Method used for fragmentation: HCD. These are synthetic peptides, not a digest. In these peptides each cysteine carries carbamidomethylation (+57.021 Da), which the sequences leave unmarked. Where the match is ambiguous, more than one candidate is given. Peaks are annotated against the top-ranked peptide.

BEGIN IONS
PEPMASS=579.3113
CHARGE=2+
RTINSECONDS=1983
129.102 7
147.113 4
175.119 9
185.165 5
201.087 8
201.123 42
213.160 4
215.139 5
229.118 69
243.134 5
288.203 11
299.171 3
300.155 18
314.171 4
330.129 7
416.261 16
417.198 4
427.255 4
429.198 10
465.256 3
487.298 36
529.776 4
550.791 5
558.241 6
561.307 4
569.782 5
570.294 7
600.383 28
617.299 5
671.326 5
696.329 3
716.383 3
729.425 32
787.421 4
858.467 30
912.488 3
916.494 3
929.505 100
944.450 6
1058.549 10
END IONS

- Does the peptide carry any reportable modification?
  Nope.

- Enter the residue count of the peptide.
  Residue count: 10.

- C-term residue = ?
  Arginine (R)

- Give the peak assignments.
  175.119 = y1; 201.087 = int(EA); 201.123 = a2; 215.139 = int(EL-CO); 229.118 = b2; 243.134 = int(EL); 288.203 = y2; 300.155 = b3; 314.171 = int(ELA); 330.129 = int(EAE); 416.261 = y3; 429.198 = b4; 465.256 = y8(2+); 487.298 = y4; 529.776 = y9(2+); 558.241 = b5; 600.383 = y5; 671.326 = b6; 729.425 = y6; 858.467 = y7; 929.505 = y8; 1058.549 = y9

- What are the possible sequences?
  1. VEAEELAQLR (99%)

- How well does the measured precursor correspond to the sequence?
  Computed m/z 579.3117, giving -0.7 ppm error.

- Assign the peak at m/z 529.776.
  m/z 529.776, ion y9(2+), the last 9 residues (EAEELAQLR), charge 2+.

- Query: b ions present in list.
  b2, b3, b4, b5 and b6.